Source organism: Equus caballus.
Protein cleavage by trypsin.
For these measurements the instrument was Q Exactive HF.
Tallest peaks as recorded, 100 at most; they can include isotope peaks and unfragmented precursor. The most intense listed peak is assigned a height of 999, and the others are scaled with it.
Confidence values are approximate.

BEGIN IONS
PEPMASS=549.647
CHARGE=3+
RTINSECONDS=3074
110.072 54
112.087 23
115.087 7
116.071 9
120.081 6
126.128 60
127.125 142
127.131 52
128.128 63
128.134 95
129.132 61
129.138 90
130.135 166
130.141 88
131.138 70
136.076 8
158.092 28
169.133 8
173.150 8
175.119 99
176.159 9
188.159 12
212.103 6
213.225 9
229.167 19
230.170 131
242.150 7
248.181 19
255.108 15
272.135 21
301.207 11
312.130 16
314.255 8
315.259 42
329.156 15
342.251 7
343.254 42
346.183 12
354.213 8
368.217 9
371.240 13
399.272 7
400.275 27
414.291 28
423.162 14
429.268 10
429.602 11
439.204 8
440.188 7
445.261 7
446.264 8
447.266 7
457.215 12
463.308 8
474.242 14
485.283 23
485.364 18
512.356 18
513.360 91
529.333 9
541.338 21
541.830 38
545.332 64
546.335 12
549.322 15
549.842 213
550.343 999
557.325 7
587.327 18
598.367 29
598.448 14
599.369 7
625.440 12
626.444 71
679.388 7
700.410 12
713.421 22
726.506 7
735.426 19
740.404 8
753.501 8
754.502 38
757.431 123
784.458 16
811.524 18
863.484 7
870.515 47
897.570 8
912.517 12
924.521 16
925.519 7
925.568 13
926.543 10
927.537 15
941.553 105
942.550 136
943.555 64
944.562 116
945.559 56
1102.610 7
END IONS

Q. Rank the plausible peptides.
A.
- [TMT6plex]-ALMPAAQHLNPVR (very strong)

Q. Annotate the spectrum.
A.
130.135: tag reporter
127.125: tag reporter
230.170: tag ion
175.119: y(1)
128.134: tag reporter
129.138: tag reporter
130.141: tag reporter
131.138: tag reporter
545.332: b(3)
128.128: tag reporter
129.132: tag reporter
126.128: tag reporter
110.072: imm(H)
127.131: tag reporter
598.367: y(5)
414.291: b(2)
158.092: y(1)-NH3
485.283: y(4)
112.087: imm(R-NH3)
713.421: b(5)
735.426: y(6)
784.458: b(6)
371.240: y(3)
546.335: b(3) isotope
912.517: b(7)
301.207: b(1)
368.217: y(6)²⁺
354.213: y(3)-NH3
1102.610: y(10)
863.484: y(7)
599.369: y(5) isotope
Likely interfering peptide: [TMT6plex]-IGLIQGNR (2+), giving y(3) 346.183, b(2) 400.275, y(4) 474.242, b(3) 513.360, y(5) 587.327, b(4) 626.444, y(6) 700.410, b(5) 754.502, y(7) 757.431, b(6) 811.524, b(7) 925.568